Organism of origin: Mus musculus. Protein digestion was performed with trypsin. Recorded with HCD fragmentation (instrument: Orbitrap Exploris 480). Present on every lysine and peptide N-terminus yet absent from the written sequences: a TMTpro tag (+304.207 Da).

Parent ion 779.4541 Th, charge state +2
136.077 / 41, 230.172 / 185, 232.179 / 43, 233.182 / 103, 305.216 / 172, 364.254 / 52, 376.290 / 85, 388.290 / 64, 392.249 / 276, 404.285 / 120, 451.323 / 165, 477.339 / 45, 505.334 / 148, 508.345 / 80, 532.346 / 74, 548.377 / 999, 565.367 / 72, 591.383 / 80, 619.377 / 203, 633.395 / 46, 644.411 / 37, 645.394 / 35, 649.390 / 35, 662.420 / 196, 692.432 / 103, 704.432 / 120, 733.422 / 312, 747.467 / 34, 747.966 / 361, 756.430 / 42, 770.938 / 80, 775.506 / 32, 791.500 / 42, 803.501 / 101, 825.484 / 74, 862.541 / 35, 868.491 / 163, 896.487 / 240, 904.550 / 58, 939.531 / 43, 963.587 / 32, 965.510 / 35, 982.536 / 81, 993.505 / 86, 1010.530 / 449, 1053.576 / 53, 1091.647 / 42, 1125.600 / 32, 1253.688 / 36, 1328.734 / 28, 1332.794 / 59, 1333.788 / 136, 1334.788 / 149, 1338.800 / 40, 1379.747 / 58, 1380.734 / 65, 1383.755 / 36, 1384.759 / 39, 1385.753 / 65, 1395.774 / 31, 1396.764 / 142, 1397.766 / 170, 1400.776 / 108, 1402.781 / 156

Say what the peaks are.
451.323 = y1, 548.377 = y2, 662.420 = y3, 825.484 = y4, 939.531 = y5, 1053.576 = y6, 392.249 = b1, 505.334 = b2, 619.377 = b3, 733.422 = b4, 896.487 = b5, 1010.530 = b6, 644.411 = y3-H2O, 645.394 = y3-NH3, 993.505 = b6-NH3, 364.254 = a1, 477.339 = a2, 591.383 = a3, 868.491 = a5, 982.536 = a6, 770.938 = parent-NH3++, 136.077 = immonium Y, 305.216 = tag ion

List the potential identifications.
SINNYNPK
Confidence: 99%

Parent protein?
YTH domain-containing family protein 2 (Ythdf2, Q91YT7), residues 394 to 401.

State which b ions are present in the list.
b1, b2, b3, b4, b5 and b6.

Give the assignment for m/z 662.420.
The peak at m/z 662.420 is assigned to y3, which represents the last 3 residues (NPK), charge 1+.

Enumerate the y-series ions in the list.
y1, y2, y3, y4, y5 and y6.